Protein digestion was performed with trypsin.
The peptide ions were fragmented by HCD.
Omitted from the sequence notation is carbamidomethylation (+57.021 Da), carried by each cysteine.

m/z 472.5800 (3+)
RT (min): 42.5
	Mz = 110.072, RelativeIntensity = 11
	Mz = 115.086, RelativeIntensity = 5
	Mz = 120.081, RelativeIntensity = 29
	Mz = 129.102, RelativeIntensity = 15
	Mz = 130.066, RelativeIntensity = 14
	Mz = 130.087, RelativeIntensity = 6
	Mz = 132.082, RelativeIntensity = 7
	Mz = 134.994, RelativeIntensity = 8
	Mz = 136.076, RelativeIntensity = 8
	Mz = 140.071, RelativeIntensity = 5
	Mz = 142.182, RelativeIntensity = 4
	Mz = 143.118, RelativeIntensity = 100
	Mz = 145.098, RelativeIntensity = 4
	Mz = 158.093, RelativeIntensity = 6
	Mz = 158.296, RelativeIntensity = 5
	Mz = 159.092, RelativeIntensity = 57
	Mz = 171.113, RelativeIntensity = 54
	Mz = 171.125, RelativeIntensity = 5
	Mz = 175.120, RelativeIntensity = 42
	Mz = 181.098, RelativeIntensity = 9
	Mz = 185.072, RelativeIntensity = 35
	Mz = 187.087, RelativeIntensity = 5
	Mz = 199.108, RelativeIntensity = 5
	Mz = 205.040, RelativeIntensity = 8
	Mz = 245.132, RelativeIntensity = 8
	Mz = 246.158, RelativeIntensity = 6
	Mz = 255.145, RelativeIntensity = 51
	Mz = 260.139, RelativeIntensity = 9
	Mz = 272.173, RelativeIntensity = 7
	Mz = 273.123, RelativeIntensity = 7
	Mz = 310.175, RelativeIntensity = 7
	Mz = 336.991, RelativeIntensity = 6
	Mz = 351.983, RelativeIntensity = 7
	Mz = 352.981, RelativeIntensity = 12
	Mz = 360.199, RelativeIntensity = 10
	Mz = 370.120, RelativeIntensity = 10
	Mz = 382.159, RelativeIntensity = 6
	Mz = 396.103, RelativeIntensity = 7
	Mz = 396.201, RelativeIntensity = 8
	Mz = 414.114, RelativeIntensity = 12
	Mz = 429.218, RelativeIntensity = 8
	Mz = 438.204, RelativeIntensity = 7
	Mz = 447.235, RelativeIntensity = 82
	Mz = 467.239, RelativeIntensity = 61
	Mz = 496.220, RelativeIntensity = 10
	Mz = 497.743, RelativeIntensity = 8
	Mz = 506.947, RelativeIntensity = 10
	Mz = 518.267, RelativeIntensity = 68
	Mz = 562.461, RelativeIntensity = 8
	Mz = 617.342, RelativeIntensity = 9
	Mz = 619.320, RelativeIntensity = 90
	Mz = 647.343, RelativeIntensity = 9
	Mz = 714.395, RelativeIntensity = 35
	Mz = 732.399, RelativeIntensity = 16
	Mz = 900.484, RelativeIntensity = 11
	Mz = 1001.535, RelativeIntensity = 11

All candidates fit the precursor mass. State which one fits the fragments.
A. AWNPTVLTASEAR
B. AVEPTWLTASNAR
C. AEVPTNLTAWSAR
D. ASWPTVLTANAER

Select B (AVEPTWLTASNAR).

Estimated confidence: 99%
Fragment matches:
y1	175.120
y2	246.158
y3	360.199
y4	447.235
y5	518.267
y6	619.320
y7	732.399
b2	171.113
y1-NH3	158.093
y4-H2O	429.218
y7-H2O	714.395
y8-H2O	900.484
y9-H2O	1001.535
a2	143.118
PT-H2O internal	181.098
PT internal	199.108
ASN internal	273.123
immonium W	159.092